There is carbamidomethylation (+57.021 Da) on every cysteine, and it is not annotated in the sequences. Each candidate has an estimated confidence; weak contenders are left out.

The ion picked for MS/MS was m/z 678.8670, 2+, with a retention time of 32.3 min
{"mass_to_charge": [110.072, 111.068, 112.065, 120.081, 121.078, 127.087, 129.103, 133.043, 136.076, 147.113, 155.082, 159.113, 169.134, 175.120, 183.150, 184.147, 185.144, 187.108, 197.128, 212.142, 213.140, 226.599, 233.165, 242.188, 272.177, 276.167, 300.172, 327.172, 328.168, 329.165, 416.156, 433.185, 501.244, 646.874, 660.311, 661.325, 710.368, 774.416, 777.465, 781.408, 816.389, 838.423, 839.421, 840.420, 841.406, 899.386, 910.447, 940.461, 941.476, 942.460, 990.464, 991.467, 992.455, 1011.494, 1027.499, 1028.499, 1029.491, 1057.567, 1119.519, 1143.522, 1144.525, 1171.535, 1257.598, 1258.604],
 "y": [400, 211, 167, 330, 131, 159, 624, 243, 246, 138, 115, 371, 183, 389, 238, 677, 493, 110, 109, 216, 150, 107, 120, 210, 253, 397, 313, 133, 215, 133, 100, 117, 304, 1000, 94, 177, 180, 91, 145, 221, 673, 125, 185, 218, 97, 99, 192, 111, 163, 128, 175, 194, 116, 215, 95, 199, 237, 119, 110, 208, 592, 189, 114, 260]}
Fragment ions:
y1 +R 175.120
y2 +T 276.167
y8 816.389
y10 +LK 1057.567
b2 +WL 300.172
b7-NH3 777.465
a2 272.177
Proposed peptides:
  WLLKPVGDGDTR	0.90
Formula: C61H97N17O18
Theoretical neutral mass: 1355.7197 Da
Intensity explained: 15%
Backbone bonds with an ion: 4 of 11
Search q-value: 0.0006
Neutral mass: 1355.719 Da

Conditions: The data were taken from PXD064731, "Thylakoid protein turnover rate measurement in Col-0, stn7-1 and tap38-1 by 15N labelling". Species sampled: Arabidopsis thaliana. Sample details: strain: Col-0; genotype: wild type; treatment: 15N metabolic labelling. Proteins were proteolysed with trypsin. Spectra from Orbitrap Exploris 240, fragmentation method HCD.